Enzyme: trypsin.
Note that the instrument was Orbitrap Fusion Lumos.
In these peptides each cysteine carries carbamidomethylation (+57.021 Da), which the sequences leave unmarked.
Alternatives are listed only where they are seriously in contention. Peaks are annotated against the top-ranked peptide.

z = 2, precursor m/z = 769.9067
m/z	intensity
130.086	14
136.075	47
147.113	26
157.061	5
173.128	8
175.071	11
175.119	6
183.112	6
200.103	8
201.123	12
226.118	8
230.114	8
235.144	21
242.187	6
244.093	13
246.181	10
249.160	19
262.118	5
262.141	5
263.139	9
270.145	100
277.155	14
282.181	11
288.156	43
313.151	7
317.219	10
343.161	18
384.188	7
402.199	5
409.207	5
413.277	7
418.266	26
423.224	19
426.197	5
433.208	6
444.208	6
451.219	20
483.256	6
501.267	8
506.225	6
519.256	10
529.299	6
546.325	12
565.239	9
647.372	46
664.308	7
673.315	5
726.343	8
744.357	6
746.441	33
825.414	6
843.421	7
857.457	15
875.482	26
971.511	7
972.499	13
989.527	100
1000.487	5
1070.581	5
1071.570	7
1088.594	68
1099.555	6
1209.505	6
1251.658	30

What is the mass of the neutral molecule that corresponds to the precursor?
M = (m/z − 1.00728) × 2 = 1537.799 Da.

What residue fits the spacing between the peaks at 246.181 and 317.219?
Spacing 71.038 -> alanine (A), residue mass 71.037.

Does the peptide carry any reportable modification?
No modification to report.

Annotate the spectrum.
147.113 [y_1 +K] | 246.181 [y_2 +V] | 317.219 [y_3 +A] | 418.266 [y_4 +T] | 546.325 [y_5 +Q] | 647.372 [y_6 +T] | 746.441 [y_7 +V] | 875.482 [y_8 +E] | 989.527 [y_9 +N] | 1088.594 [y_10 +V] | 1251.658 [y_11 +Y] | 175.071 [b_2 +SS] | 288.156 [b_3 +L] | 451.219 [b_4 +Y] | 130.086 [y_1-NH3] | 529.299 [y_5-NH3] | 971.511 [y_9-H2O] | 972.499 [y_9-NH3] | 1070.581 [y_10-H2O] | 1071.570 [y_10-NH3] | 157.061 [b_2-H2O] | 270.145 [b_3-H2O] | 433.208 [b_4-H2O] | 423.224 [a_4] | 173.128 [internal SL-CO] | 183.112 [internal SL-H2O] | 201.123 [internal SL] | 230.114 [internal TQ] | 235.144 [internal YV-CO] | 244.093 [internal NE] | 249.160 [internal LY-CO] | 263.139 [internal YV] | 277.155 [internal LY] | 343.161 [internal VNE] | 402.199 [internal TQTA] | 444.208 [internal NEVT] | 506.225 [internal YVNE] | 136.075 [immonium Y]

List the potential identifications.
SSLYVNEVTQTAVK
Match confidence: almost certain

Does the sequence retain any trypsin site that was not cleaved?
Zero missed sites.

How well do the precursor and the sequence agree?
The m/z should be 769.9067 in theory, so the error is 0.0 ppm.